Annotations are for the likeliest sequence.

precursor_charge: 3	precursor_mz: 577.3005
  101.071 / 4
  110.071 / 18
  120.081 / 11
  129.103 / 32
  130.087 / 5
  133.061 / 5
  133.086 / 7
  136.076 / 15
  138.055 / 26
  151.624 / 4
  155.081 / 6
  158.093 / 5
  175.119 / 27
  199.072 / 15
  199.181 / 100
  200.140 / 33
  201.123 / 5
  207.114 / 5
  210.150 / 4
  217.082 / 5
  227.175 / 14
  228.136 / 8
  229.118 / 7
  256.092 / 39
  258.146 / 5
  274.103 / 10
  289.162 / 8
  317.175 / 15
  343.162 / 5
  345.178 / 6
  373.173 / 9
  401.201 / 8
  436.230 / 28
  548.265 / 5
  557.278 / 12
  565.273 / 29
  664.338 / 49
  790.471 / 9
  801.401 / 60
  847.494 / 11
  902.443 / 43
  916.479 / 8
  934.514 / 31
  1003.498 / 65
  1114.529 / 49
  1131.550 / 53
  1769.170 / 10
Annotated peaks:
m/z 175.119: y1+ +R
m/z 289.162: y3+ +GG
m/z 436.230: y4+ +F
m/z 565.273: y5+ +E
m/z 664.338: y6+ +V
m/z 801.401: y7+ +H
m/z 401.201: y7++
m/z 902.443: y8+ +T
m/z 1003.498: y9+ +T
m/z 1131.550: y10+ +Q
m/z 227.175: b2+ +II
m/z 158.093: y1-NH3+
m/z 1114.529: y10-NH3+
m/z 557.278: y10-H2O++
m/z 199.181: a2+
m/z 199.072: internal-DT-H2O
m/z 200.140: internal-VQ-CO
m/z 201.123: internal-ID-CO
m/z 217.082: internal-DT
m/z 228.136: internal-VQ
m/z 229.118: internal-ID
m/z 256.092: internal-DTG-H2O
m/z 258.146: internal-TGV
m/z 274.103: internal-DTG
m/z 373.173: internal-DTGV
m/z 101.071: imm Q
m/z 110.071: imm H
m/z 120.081: imm F
Proposed peptide: IIDTGVQTTHVEFGGR 0.99
Calculated mass: 1728.8795 Da | Precursor error: +0.1 ppm | Bonds covered: 10 of 15 | Protein: Serine proteinase (ACA1_155550, L8H1H6) | Position in protein: 103-118 | Taxon: Acanthamoeba castellanii | Precursor neutral mass: 1728.880 Da | Order not shown by the fragments: D3-V6

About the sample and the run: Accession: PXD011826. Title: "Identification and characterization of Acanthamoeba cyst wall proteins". Sampled organism(s): Acanthamoeba castellanii str. Neff. Sample conditions: strain: Neff; material: purified mature cyst walls. The protease used was trypsin.